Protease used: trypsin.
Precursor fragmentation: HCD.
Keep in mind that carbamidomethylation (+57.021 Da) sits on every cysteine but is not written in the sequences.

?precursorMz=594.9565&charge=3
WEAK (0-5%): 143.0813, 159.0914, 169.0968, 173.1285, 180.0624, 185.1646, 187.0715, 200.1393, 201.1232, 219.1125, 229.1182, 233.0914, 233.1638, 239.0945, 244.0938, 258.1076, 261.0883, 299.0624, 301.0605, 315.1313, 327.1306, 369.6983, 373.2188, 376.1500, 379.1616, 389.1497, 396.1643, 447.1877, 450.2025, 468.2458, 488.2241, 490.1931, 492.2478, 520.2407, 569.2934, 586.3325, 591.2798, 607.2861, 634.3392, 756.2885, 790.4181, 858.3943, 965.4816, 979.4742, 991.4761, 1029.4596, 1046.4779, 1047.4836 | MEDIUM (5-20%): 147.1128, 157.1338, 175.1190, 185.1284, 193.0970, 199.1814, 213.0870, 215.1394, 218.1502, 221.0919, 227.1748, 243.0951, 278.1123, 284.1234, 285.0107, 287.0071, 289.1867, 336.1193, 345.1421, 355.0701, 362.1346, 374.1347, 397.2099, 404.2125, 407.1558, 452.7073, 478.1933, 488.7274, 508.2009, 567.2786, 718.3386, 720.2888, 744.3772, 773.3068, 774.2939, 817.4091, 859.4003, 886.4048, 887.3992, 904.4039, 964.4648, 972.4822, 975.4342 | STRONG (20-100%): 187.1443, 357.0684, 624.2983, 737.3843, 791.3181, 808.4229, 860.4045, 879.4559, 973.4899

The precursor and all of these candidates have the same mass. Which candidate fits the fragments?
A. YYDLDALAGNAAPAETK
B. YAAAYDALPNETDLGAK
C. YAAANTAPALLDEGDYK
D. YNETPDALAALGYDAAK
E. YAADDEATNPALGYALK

Option D.

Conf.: confident
Peak assignments: y1 = 147.1128, y2 = 218.1502, y3 = 289.1867, y4 = 404.2125, y5 = 567.2786, y6 = 624.2983, y7 = 737.3843, y8 = 808.4229, y9 = 879.4559, b2 = 278.1123, b3 = 407.1558, b4 = 508.2009, b6 = 720.2888, b7 = 791.3181, b8 = 904.4039, b9 = 975.4342, b10 = 1046.4779, y2-H2O = 200.1393, y2-NH3 = 201.1232, y8-H2O = 790.4181, y15-H2O++ = 744.3772, b2-NH3 = 261.0883, b3-H2O = 389.1497, b4-H2O = 490.1931, b7-H2O = 773.3068, b7-NH3 = 774.2939, b8-H2O = 886.4048, b10-NH3 = 1029.4596, a3 = 379.1616, internal AA = 143.0813, internal AL-CO = 157.1338, internal AL = 185.1284, internal DA = 187.0715, internal GY-CO = 193.0970, internal PD = 213.0870, internal GY = 221.0919, internal NE = 244.0938, internal DAA = 258.1076, internal PDA = 284.1234, internal NET-H2O = 327.1306, internal GYD = 336.1193, internal NET = 345.1421, internal PDAL = 397.2099, internal PDALA = 468.2458, b10 13C = 1047.4836